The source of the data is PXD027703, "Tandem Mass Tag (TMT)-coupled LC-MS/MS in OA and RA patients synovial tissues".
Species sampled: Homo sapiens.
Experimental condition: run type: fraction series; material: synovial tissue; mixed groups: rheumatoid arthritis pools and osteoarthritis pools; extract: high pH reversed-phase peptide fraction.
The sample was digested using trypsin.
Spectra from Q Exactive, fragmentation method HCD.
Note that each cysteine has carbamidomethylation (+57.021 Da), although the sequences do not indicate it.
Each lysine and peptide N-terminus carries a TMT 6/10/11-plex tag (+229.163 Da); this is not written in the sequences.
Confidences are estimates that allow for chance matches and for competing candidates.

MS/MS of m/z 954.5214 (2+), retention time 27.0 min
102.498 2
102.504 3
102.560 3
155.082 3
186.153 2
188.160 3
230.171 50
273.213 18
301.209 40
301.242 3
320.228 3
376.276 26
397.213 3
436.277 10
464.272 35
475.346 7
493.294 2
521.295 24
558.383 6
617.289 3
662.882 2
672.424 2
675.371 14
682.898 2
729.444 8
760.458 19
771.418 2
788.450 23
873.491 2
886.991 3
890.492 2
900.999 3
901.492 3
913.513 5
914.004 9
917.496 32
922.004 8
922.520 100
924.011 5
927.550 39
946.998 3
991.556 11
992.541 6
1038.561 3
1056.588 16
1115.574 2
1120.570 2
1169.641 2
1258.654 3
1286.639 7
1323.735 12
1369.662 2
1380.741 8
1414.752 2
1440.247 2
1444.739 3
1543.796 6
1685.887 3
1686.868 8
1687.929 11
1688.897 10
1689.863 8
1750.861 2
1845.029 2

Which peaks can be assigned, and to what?
intact tag: 230.171
a1: 273.213
b1: 301.209
y1: 376.276
a2: 436.277
b2: 464.272
y2: 475.346
a3: 493.294
b3: 521.295
y3-64: 558.383
y4-64: 672.424
b5: 675.371
y5-64: 729.444
a6: 760.458
b6: 788.450
b7: 917.496
precursor-64^2: 922.520
y7-64: 927.550
y7: 991.556
y8-64: 1056.588
y8: 1120.570
b11: 1286.639

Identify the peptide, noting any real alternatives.
AYGPGIEPTGNM[Oxidation]VK
Conf.: 99%